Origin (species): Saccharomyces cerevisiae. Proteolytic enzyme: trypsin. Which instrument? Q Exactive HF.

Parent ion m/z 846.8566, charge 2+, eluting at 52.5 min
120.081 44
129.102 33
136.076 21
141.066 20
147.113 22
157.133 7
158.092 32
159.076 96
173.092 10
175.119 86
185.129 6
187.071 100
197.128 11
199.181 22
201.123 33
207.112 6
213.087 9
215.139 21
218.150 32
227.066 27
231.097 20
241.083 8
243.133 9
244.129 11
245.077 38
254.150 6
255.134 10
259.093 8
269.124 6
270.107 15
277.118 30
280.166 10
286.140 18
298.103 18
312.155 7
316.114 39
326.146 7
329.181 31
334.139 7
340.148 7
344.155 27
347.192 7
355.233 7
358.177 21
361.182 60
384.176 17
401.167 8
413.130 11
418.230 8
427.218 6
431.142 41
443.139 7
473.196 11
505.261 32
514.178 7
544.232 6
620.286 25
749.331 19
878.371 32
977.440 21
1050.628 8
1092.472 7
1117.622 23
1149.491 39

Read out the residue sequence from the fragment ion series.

Precursor m/z 846.8566 at 2+ works out to 1691.699 Da neutral mass.

y series, C-terminal residue first, counted from water plus a proton (19.018):
y1 147.113: +128.095 = K
y2 218.150: +71.037 = A
y3 347.192: +129.042 = E
y4 418.230: +71.038 = A
y5 505.261: +87.031 = S
y6 620.286: +115.025 = D
y7 749.331: +129.045 = E
y8 878.371: +129.040 = E
y9 977.440: +99.069 = V
y10 1092.472: +115.032 = D
y11 1149.491: +57.019 = G
Interval from the last y ion to the full peptide (MH+): 543.21 = a gap that this step does not resolve

Reading the b ions from the N-terminus, with a proton (1.007) as the start:
b 187.071: +186.064 = a gap that could be W, or A + D, or E + G
b 316.114: +129.043 = E
b 431.142: +115.028 = D

The complement of y 1149.491 lies 113.08 from b 431.142: L/I

Putting the steps together: <186.064>EDLGDVEEDSAEAK. This is not a full sequence. L stands for leucine or isoleucine, which have the same mass.

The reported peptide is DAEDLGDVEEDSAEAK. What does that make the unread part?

186.064: DA, 186.064 by calculation
The whole peptide comes to 1691.701 Da, against 1691.699 measured.

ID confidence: firm
Explained peaks: 147.113 y1; 218.150 y2; 347.192 y3; 418.230 y4; 505.261 y5; 620.286 y6; 749.331 y7; 878.371 y8; 977.440 y9; 1092.472 y10; 1149.491 y11; 187.071 b2; 316.114 b3; 431.142 b4; 129.102 y1-H2O; 201.123 y2-NH3; 329.181 y3-H2O; 298.103 b3-H2O; 413.130 b4-H2O; 159.076 a2; 227.066 ED-H2O internal; 231.097 EE-CO internal; 241.083 EE-H2O internal; 245.077 ED internal; 259.093 EE internal; 286.140 DLG internal; 401.167 DLGD internal